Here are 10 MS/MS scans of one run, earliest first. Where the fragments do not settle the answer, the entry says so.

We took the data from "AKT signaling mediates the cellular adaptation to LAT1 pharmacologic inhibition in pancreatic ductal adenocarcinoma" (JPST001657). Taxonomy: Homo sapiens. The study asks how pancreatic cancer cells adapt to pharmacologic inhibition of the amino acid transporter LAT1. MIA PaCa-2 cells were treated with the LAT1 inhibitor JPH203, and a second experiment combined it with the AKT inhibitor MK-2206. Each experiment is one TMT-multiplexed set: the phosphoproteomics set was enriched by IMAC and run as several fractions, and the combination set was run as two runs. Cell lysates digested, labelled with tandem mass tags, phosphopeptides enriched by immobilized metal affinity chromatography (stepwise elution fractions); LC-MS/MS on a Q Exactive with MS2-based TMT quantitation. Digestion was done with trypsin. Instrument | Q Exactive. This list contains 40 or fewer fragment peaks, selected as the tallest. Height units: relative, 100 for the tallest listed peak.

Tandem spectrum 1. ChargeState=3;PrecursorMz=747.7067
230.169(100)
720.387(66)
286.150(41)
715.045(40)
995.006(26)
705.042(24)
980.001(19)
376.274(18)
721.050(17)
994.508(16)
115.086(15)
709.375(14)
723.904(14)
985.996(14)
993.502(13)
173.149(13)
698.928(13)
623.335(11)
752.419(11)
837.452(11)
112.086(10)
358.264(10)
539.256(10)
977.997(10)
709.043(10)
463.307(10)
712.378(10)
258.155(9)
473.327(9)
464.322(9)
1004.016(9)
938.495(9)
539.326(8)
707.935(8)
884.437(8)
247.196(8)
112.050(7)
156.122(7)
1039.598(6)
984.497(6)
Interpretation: [Acetyl]-SRPSS[Phospho]TGPSANK[TMT6plex]PC[Carbamidomethyl]SK[TMT6plex], 55%; alternatively [Acetyl]-SRPSST[Phospho]GPSANK[TMT6plex]PC[Carbamidomethyl]SK[TMT6plex], 30%; alternatively [Acetyl]-SRPS[Phospho]STGPSANK[TMT6plex]PC[Carbamidomethyl]SK[TMT6plex], 10%
Too few site-determining ions to place the modification firmly.
Fragment matches (top candidate): y1+ = 376.27, y2+ = 463.31, y3+ = 623.34, y4+ = 720.39, y5++ = 539.33, y9++ = 723.90, y10++ = 752.42, b2+ = 286.15, y1-H2O+ = 358.26, y12-H3PO4++ = 837.45, b5-H3PO4+ = 539.26, b12-H3PO4++ = 712.38, b15-H3PO4++ = 884.44, a2+ = 258.16, precursor-H3PO4+++ = 715.05, immonium R-NH3 = 112.09, cleaved tag = 230.17

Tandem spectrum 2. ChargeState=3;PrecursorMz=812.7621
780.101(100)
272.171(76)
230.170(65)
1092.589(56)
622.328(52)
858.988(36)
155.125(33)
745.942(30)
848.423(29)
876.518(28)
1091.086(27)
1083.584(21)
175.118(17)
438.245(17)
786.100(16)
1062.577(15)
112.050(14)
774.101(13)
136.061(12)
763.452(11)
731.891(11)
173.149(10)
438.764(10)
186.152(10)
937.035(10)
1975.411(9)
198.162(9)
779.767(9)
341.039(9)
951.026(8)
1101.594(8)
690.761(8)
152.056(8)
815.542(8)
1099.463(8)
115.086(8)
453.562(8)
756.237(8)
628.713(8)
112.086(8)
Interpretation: [TMT6plex]-SK[TMT6plex]SDGEAK[TMT6plex]PEPSPS[Phospho]PR, 90%
Modified residues: a TMT 6/10/11-plex tag on the N-terminus, a TMT 6/10/11-plex tag on K2, a TMT 6/10/11-plex tag on K8 and phosphorylation on S14
Share of listed intensity explained: 59%
Fragment matches: y1+ = 175.12, y2+ = 272.17, b4+ = 876.52, b4++ = 438.76, b6+ = 1062.58, b8++ = 745.94, b10++ = 858.99, b12++ = 951.03, y4-H3PO4+ = 438.25, y6-H3PO4+ = 622.33, y8-H3PO4+ = 848.42, y12-H3PO4++ = 731.89, precursor-H3PO4+++ = 780.10, immonium R-NH3 = 112.09, cleaved tag = 230.17

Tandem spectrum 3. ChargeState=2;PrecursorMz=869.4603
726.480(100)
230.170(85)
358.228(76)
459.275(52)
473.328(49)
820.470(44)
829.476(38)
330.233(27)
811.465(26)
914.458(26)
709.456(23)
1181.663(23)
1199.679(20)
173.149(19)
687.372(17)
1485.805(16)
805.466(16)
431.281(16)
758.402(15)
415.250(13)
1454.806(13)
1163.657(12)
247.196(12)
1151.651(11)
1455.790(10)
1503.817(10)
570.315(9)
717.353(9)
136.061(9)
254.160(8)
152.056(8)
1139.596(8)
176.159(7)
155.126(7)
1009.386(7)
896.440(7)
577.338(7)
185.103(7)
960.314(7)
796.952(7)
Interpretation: [TMT6plex]-QTPMASS[Phospho]PRPK[TMT6plex], 95%; alternatively [TMT6plex]-QTPMAS[Phospho]SPRPK[TMT6plex], 5%
Too few site-determining ions to place the modification firmly.
Modified residues: a TMT 6/10/11-plex tag on the N-terminus, phosphorylation on S7 and a TMT 6/10/11-plex tag on K11
Share of listed intensity explained: 64%
Fragment matches (top candidate): y2+ = 473.33, y4+ = 726.48, b1+ = 358.23, b2+ = 459.28, b4+ = 687.37, b5+ = 758.40, y4-NH3+ = 709.46, y9-H3PO4+ = 1181.66, b7-H3PO4+ = 914.46, a1+ = 330.23, a2+ = 431.28, precursor-H3PO4++ = 820.47, internal PR = 254.16, cleaved tag = 230.17

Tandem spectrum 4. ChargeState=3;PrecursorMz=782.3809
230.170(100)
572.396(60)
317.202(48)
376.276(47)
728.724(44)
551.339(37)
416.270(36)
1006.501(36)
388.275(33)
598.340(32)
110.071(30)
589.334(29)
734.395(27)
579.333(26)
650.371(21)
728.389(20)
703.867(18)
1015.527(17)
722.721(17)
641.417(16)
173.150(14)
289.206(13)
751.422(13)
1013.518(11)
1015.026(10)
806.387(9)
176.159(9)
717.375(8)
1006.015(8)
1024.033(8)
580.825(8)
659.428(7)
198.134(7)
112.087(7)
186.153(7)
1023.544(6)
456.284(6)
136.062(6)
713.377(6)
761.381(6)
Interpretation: [TMT6plex]-SVYATM[Oxidation]GDHENRS[Phospho]PVK[TMT6plex], 98%
Modified residues: a TMT 6/10/11-plex tag on the N-terminus, oxidation on M6, phosphorylation on S13 and a TMT 6/10/11-plex tag on K16
Share of listed intensity explained: 64%
Fragment matches: y1+ = 376.28, y3+ = 572.40, b1+ = 317.20, b2+ = 416.27, b3+ = 579.33, b4+ = 650.37, b5+ = 751.42, y4-H3PO4+ = 641.42, y6-H3PO4++ = 456.28, y8-H3PO4++ = 589.33, b8-CH4SO+ = 1006.50, a1+ = 289.21, a2+ = 388.28, a3+ = 551.34, immonium H = 110.07, immonium R-NH3 = 112.09, cleaved tag = 230.17

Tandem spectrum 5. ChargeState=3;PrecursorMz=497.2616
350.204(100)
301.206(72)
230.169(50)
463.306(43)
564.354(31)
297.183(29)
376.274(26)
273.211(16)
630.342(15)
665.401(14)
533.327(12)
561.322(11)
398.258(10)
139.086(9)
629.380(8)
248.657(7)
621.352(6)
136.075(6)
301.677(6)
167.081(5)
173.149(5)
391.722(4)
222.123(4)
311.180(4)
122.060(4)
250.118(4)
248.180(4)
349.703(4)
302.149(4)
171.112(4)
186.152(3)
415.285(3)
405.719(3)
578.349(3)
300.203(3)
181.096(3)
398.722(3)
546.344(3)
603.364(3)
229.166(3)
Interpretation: [TMT6plex]-APYS[Phospho]PTTSK[TMT6plex], 99%
Modified residues: a TMT 6/10/11-plex tag on the N-terminus, phosphorylation on S4 and a TMT 6/10/11-plex tag on K9
Share of listed intensity explained: 57%
Fragment matches: y1+ = 376.27, y2+ = 463.31, y3+ = 564.35, y4+ = 665.40, b1+ = 301.21, b2+ = 398.26, b3+ = 561.32, y3-H2O+ = 546.34, b4-H3PO4+ = 630.34, a1+ = 273.21, a3+ = 533.33, immonium Y = 136.08, cleaved tag = 230.17

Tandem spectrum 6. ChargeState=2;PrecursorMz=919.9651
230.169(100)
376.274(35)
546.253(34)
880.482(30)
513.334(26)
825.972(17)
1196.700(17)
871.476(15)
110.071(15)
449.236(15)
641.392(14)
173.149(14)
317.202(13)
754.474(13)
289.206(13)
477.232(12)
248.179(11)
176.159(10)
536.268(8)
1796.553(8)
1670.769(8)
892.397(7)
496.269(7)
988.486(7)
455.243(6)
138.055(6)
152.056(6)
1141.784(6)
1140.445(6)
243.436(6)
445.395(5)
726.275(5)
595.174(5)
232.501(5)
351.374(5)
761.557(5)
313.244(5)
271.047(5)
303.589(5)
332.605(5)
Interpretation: [TMT6plex]-SC[Carbamidomethyl]S[Phospho]PSSGIIQHK[TMT6plex], 90%
Modified residues: a TMT 6/10/11-plex tag on the N-terminus, carbamidomethylation on C2, phosphorylation on S3 and a TMT 6/10/11-plex tag on K12
Share of listed intensity explained: 54%
Fragment matches: y1+ = 376.27, y2+ = 513.33, y3+ = 641.39, y4+ = 754.47, b1+ = 317.20, b2+ = 477.23, b3-H3PO4+ = 546.25, a1+ = 289.21, a2+ = 449.24, immonium H = 110.07, cleaved tag = 230.17

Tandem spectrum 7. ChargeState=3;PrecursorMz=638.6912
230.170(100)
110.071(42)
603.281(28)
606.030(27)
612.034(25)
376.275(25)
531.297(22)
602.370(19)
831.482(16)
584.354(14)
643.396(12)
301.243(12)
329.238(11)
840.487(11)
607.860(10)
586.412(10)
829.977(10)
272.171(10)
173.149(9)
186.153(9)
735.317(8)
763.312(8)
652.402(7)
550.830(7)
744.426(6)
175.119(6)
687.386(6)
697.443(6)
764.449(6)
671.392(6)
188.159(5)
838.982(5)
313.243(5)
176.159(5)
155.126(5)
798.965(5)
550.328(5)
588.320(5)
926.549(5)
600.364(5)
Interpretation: [TMT6plex]-VSDGVTK[TMT6plex]S[Phospho]PEK[TMT6plex], 95%
Modified residues: a TMT 6/10/11-plex tag on the N-terminus, a TMT 6/10/11-plex tag on K7, phosphorylation on S8 and a TMT 6/10/11-plex tag on K11
Share of listed intensity explained: 51%
Fragment matches: y1+ = 376.28, y3+ = 602.37, b1+ = 329.24, b3+ = 531.30, b4+ = 588.32, b5+ = 687.39, y3-H2O+ = 584.35, y4-H3PO4+ = 671.39, y8-H3PO4++ = 643.40, y10-H3PO4++ = 744.43, b8-H3PO4++ = 607.86, a1+ = 301.24, precursor-H3PO4+++ = 606.03, cleaved tag = 230.17

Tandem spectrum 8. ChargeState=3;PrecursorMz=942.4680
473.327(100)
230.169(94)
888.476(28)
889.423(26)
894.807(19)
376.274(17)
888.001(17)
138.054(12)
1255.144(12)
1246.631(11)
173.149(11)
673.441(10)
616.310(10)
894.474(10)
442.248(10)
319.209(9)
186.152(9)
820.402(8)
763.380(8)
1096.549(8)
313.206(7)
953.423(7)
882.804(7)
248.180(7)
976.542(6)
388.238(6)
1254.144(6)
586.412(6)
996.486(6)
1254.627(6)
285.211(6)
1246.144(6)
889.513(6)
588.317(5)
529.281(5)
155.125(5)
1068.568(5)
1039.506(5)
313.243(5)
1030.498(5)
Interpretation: [TMT6plex]-M[Oxidation]ESSFGS[Phospho]PSK[TMT6plex]QESSESLPK[TMT6plex], 50%; alternatively [TMT6plex]-M[Oxidation]ES[Phospho]SFGSPSK[TMT6plex]QESSESLPK[TMT6plex], 20%; alternatively [TMT6plex]-M[Oxidation]ESS[Phospho]FGSPSK[TMT6plex]QESSESLPK[TMT6plex], 20%
Too few site-determining ions to place the modification firmly.
Fragment matches (top candidate): y1+ = 376.27, y2+ = 473.33, y3+ = 586.41, y4+ = 673.44, y6+ = 889.51, y7+ = 976.54, y12++ = 888.00, b2-CH4SO+ = 442.25, b3-CH4SO+ = 529.28, b4-CH4SO+ = 616.31, b5-CH4SO+ = 763.38, b6-CH4SO+ = 820.40, b7-H3PO4+ = 953.42, cleaved tag = 230.17

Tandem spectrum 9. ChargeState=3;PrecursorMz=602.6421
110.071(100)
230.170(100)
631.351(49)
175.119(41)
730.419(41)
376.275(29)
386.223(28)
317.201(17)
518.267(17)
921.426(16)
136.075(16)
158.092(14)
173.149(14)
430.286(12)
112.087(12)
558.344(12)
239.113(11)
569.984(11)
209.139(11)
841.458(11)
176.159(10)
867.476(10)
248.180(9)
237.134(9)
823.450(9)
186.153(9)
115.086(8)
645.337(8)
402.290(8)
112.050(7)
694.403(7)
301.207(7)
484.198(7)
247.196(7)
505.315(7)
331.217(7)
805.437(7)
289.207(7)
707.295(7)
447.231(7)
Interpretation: [TMT6plex]-SS[Phospho]PSGITHVIASNAR, 98%
Modified residues: a TMT 6/10/11-plex tag on the N-terminus and phosphorylation on S2
Share of listed intensity explained: 73%
Fragment matches: y1+ = 175.12, y4+ = 447.23, y5+ = 518.27, y6+ = 631.35, y7+ = 730.42, y8+ = 867.48, b1+ = 317.20, b2+ = 484.20, y1-NH3+ = 158.09, b2-H3PO4+ = 386.22, b5-H2O+ = 707.30, b7-H3PO4+ = 841.46, b7-H2O+ = 921.43, a1+ = 289.21, precursor-H3PO4+++ = 569.98, internal HV-CO = 209.14, internal HV = 237.13, internal TH = 239.11, immonium H = 110.07, immonium R-NH3 = 112.09, cleaved tag = 230.17

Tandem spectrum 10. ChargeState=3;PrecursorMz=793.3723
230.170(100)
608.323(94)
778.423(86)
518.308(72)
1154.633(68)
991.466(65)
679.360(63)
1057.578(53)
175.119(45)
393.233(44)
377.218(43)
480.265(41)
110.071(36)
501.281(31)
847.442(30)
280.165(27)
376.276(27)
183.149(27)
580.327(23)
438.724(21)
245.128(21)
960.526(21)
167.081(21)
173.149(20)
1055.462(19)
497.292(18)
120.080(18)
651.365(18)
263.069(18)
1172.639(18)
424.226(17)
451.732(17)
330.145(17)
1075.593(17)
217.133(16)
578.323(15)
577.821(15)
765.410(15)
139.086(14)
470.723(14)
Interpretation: [TMT6plex]-YSQANM[Oxidation]DAPPLS[Phospho]PYPFVR, 99%
Modified residues: a TMT 6/10/11-plex tag on the N-terminus, oxidation on M6 and phosphorylation on S12
Share of listed intensity explained: 74%
Fragment matches: y1+ = 175.12, y4+ = 518.31, y6+ = 778.42, b1+ = 393.23, b2+ = 480.27, b3+ = 608.32, b4+ = 679.36, b7+ = 1055.46, y4-NH3+ = 501.28, y7-H3PO4+ = 847.44, y7-H3PO4++ = 424.23, y8-H3PO4+ = 960.53, y9-H3PO4+ = 1057.58, y10-H3PO4+ = 1154.63, y10-H3PO4++ = 577.82, b7-CH4SO+ = 991.47, a3+ = 580.33, a4+ = 651.37, internal PF-CO = 217.13, internal PF = 245.13, internal M[Oxidation]D = 263.07, immonium F = 120.08, cleaved tag = 230.17, y10-H3PO4++ 13C = 578.32